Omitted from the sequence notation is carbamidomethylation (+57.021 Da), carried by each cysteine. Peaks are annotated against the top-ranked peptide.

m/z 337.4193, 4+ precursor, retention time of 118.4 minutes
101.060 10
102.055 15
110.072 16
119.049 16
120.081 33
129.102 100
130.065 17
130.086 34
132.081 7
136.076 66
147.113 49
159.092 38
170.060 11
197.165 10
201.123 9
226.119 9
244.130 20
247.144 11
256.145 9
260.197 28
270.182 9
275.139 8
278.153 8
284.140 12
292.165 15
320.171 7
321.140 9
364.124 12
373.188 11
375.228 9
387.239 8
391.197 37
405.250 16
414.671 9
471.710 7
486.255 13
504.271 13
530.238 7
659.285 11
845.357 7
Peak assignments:
y1: 147.113
y2: 278.153
y4: 530.238
y5: 659.285
y6: 845.357
y7 2+: 471.710
b2: 292.165
b3: 405.250
y1-H2O: 129.102
y1-NH3: 130.086
y5-H2O 2+: 321.140
y6-NH3 2+: 414.671
b2-NH3: 275.139
b3-H2O: 387.239
int. PW-CO: 256.145
int. PW: 284.140
E immonium: 102.055
H immonium: 110.072
Y immonium: 136.076
W immonium: 159.092
Peptide candidates:
- YKLPWEDHMK (high)
Modified residues: none
Formula: C63H91N15O16S
Precursor mass error: -0.6 ppm
Intensity explained: 60%
Backbone bonds with an ion: 7 of 9
Taxon: Helicobacter pylori
Neutral mass: 1345.648 Da
Residues the ladder does not order: Y1-K2, D7-H8

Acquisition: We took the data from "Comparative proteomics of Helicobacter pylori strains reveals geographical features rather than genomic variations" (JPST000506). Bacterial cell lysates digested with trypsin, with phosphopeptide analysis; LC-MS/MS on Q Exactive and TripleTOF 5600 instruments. Conditions of this sample: organism: Helicobacter pylori. Enzymatic digestion was performed using trypsin.